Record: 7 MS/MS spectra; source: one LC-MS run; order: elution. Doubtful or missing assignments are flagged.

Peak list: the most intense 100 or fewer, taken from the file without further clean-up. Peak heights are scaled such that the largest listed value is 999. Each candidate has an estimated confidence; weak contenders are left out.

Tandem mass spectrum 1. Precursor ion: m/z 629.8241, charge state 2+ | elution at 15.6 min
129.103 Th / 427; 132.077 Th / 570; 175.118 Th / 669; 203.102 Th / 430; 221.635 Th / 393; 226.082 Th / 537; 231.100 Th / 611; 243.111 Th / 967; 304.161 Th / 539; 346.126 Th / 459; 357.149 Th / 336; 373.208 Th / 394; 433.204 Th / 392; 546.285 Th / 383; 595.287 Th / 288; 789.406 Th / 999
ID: NQNIDKIEER - firm
Modified residues: none
Calculated monoisotopic mass: 1257.6313 Da
Source protein: tRNA modification GTPase MnmE (mnmE, Q04KR8)
Precursor neutral mass: 1257.634 Da
Labelled peaks: 175.12 y1 | 226.08 b2-NH3 | 243.11 b2 | 304.16 y2 | 357.15 b3 | 433.20 y3 | 546.29 y4 | 789.41 y6

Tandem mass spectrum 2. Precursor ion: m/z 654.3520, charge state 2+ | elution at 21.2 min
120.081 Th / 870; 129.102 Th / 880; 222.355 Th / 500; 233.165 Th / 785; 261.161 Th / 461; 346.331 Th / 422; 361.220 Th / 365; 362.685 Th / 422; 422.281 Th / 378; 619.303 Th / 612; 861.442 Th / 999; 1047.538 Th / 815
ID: IFSVNKEEVSR - good
Modified residues: none
Calculated monoisotopic mass: 1306.6881 Da
Source protein: Immunoglobulin A1 protease (iga, Q97QP7)
Precursor neutral mass: 1306.689 Da
Labelled peaks: 120.08 immonium F | 233.17 a2 | 261.16 b2 | 361.22 y3 | 619.30 y5 | 861.44 y7 | 1047.54 y9

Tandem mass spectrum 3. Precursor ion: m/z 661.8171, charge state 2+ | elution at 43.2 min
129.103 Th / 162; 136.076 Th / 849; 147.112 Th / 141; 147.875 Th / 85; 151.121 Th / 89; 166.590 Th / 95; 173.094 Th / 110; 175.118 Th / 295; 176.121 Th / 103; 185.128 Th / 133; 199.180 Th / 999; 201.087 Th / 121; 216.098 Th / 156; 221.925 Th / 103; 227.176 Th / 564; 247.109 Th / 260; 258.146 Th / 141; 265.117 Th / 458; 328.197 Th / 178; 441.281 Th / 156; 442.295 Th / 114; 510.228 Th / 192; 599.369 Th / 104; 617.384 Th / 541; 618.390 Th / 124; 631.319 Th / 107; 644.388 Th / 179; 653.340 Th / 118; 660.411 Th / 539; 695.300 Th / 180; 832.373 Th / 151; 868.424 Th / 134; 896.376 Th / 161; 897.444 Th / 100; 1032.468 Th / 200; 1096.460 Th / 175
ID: ILAENSGQSM(ox)EK - good
Modified residues: oxidation on M10
Calculated monoisotopic mass: 1321.6184 Da
Source protein: ATP-dependent Clp protease proteolytic subunit (clpP, Q04LF4)
Precursor neutral mass: 1321.620 Da
Labelled peaks: 129.10 y1-H2O | 147.11 y1 | 199.18 a2 | 227.18 b2 | 258.15 y2-H2O | 510.23 y4 | 695.30 y6 | 896.38 y8 | 1096.46 y10

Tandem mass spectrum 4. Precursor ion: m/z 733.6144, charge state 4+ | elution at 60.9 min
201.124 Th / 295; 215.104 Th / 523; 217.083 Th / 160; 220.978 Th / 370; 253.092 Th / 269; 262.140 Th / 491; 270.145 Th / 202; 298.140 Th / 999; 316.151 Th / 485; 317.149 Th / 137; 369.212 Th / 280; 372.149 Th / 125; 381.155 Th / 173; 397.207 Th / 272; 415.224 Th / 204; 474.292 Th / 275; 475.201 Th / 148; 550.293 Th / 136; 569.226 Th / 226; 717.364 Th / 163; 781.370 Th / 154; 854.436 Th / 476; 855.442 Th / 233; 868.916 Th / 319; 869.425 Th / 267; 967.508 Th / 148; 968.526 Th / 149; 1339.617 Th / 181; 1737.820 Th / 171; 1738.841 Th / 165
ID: VDTVVISTQHDPEATNEQIHQDVIDK - good
Modified residues: none
Calculated monoisotopic mass: 2930.4258 Da
Source protein: S-adenosylmethionine synthase (metK, Q04LE0)
Precursor neutral mass: 2930.428 Da
Labelled peaks: 201.12 internal-TV | 215.10 b2 | 217.08 internal-DT | 253.09 internal-HD | 262.14 y2 | 298.14 b3-H2O | 316.15 b3 | 372.15 internal-NEQ | 397.21 b4-H2O | 415.22 b4 | 474.29 y4 | 717.36 y6 | 854.44 y7 | 855.44 y7 isotope | 868.92 y15^2+ | 869.43 y15^2+ isotope | 967.51 y8

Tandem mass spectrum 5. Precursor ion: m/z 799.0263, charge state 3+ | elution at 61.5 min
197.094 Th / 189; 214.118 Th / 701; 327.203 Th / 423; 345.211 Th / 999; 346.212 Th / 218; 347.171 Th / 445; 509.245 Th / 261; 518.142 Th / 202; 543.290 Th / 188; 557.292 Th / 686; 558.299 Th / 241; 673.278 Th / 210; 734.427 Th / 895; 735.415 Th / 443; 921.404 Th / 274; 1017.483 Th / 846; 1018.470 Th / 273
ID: VNLTDGESM(ox)DVSNPSEFPDPTK - tentative
Precursor neutral mass: 2394.057 Da
Labelled peaks: 214.12 b2 | 327.20 b3 | 345.21 y3 | 346.21 y3 isotope | 509.25 y9^2+ | 557.29 y5 | 558.30 y5 isotope | 673.28 internal-PSEFPD | 1017.48 y9

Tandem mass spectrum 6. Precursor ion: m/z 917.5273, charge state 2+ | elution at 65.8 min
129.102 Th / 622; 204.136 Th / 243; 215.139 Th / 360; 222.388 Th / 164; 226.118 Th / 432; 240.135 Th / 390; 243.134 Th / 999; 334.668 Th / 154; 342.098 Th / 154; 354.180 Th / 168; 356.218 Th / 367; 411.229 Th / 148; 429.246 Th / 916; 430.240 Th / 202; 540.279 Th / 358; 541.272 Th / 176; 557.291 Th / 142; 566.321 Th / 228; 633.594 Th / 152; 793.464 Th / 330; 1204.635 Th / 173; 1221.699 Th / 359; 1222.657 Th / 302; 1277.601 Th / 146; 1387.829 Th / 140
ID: IELEKPQLNLVQPQGK - good
Modified residues: none
Calculated monoisotopic mass: 1833.0360 Da
Source protein: Xaa-Pro dipeptidyl-peptidase (pepX, Q04L26)
Precursor neutral mass: 1833.040 Da
Labelled peaks: 129.10 y1-H2O | 204.14 y2 | 215.14 a2 | 226.12 internal-PQ | 243.13 b2 | 354.18 internal-QPQ | 356.22 b3 | 429.25 y4 | 540.28 y5-NH3 | 1221.70 y11

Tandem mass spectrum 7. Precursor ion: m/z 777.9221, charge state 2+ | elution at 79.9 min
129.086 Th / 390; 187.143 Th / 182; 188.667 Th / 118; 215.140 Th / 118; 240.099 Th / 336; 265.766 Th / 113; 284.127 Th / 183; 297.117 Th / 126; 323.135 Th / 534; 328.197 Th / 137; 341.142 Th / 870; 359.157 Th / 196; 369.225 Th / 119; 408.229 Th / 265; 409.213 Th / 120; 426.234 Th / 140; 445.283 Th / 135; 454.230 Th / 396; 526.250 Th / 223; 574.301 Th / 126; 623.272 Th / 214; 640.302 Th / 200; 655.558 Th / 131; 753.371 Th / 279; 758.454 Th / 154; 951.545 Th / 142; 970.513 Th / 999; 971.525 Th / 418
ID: EQTLIPDALENLAK - good
Modified residues: none
Calculated monoisotopic mass: 1553.8301 Da
Source protein: DNA mismatch repair protein MutL (mutL, Q04MR4)
Precursor neutral mass: 1553.830 Da
Labelled peaks: 187.14 internal-TL-CO | 215.14 internal-TL | 240.10 b2-H2O | 284.13 internal-PDA | 341.14 b3-H2O | 359.16 b3 | 445.28 y4 | 454.23 b4-H2O | 526.25 internal-PDALE | 758.45 y7 | 970.51 y9

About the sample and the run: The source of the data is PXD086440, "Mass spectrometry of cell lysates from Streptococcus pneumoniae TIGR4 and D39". Species listed for the study: Streptococcus pneumoniae TIGR4 and Streptococcus pneumoniae D39. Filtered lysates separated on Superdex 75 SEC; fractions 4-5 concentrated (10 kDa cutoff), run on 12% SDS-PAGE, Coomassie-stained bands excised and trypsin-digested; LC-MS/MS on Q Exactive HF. Sample details: strain: TIGR4; genotype: wild type; material: cell lysate; extract: size-exclusion fractions 4-5, >10 kDa, SDS-PAGE band. Digestion protease: trypsin. Mass spectrometer used: Q Exactive HF.